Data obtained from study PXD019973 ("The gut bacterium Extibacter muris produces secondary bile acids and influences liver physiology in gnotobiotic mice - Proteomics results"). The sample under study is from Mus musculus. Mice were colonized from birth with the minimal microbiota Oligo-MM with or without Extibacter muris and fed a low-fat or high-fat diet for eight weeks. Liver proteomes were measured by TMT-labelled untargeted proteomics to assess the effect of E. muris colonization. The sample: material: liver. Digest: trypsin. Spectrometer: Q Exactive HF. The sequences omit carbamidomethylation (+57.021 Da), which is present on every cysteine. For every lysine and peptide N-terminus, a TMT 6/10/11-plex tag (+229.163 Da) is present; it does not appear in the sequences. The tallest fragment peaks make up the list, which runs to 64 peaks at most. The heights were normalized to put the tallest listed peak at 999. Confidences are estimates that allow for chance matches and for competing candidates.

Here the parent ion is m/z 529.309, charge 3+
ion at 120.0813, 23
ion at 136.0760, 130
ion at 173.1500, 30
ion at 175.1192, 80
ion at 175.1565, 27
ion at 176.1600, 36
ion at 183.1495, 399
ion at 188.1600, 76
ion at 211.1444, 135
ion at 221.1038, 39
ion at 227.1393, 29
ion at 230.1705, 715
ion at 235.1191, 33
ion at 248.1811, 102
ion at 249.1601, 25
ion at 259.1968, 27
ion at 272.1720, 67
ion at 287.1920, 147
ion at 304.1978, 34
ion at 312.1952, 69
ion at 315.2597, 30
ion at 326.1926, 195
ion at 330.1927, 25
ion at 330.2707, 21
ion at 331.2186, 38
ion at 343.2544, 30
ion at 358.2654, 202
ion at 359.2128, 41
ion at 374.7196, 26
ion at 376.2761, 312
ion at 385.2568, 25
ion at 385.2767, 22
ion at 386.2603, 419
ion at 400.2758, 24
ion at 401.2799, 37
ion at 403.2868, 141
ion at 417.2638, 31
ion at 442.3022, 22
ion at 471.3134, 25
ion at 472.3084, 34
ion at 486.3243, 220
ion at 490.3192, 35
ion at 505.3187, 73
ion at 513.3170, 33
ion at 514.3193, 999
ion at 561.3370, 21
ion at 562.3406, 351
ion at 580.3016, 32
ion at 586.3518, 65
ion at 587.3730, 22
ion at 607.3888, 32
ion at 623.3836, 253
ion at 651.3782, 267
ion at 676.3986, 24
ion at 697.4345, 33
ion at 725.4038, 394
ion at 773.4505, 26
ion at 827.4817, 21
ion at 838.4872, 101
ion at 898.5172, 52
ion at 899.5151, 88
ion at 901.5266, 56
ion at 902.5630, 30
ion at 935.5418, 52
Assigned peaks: 136.0760 (immonium Y), 183.1495 (int PL-CO), 211.1444 (int PL), 230.1705 (tag ion), 235.1191 (int HP), 259.1968 (a1), 287.1920 (b1), 326.1926 (b4²⁺), 358.2654 (a2), 374.7196 (b5²⁺), 376.2761 (y1), 386.2603 (b2), 486.3243 (a3), 505.3187 (y2), 514.3193 (b3), 562.3406 (y3), 623.3836 (a4), 651.3782 (b4), 725.4038 (y4), 838.4872 (y5), 935.5418 (y6)
Proposed peptide: GVQHPLYGEK, 0.99
Mods: only the fixed ones
Explained intensity: 76%
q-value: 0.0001
Protein match: Solute carrier organic anion transporter family member 1A1 (Slco1a1, Q9QXZ6)
Protein positions: 424-433
Protein's organism: Mus musculus
Precursor neutral mass: 1584.905 Da
Order not shown by the fragments: none